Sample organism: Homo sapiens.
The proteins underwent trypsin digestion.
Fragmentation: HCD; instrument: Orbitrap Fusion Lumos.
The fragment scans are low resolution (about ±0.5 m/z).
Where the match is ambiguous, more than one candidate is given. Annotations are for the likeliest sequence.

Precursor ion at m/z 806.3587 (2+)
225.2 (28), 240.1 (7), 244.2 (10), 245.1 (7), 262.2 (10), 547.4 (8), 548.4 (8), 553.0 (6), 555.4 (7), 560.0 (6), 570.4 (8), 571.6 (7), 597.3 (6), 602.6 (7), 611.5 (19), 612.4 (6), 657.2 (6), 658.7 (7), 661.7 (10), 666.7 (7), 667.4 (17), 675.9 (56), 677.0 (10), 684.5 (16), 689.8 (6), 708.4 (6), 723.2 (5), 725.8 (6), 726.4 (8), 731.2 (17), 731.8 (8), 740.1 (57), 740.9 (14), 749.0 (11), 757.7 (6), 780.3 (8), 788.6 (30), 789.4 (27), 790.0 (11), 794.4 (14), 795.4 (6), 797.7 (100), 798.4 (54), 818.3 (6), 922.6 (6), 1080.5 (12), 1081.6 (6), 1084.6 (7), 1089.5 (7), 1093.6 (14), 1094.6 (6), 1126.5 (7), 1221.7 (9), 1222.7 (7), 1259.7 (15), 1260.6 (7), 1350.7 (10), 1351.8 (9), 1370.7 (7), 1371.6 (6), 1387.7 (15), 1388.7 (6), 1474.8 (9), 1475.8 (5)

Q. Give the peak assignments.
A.
262.2  y2
818.3  y7
1089.5  y9
1259.7  y11
1387.7  y12
1474.8  y13
225.2  b2
794.4  b7
922.6  b8
1093.6  b10
547.4  b10²⁺
1221.7  b11
611.5  b11²⁺
1350.7  b12
675.9  b12²⁺
740.1  b13²⁺
244.2  y2-H2O
1370.7  y12-NH3
797.7  prec-H2O²⁺
795.4  b7 isotope
1094.6  b10 isotope
1222.7  b11 isotope
1260.6  y11 isotope
1351.8  b12 isotope
1371.6  y12-NH3 isotope
1388.7  y12 isotope
1475.8  y13 isotope

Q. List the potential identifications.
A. HSQGLRDQGNQEQD (very high)

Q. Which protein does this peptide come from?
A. SPARC-like protein 1 (SPARCL1, Q14515), residues 181 to 194.

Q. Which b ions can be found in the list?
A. b2, b7, b8, b10, b11, b12 and b13.

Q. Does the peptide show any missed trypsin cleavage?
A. Yes; the enzyme missed 1, after R6.

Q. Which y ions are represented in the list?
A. y2, y7, y9, y11, y12 and y13.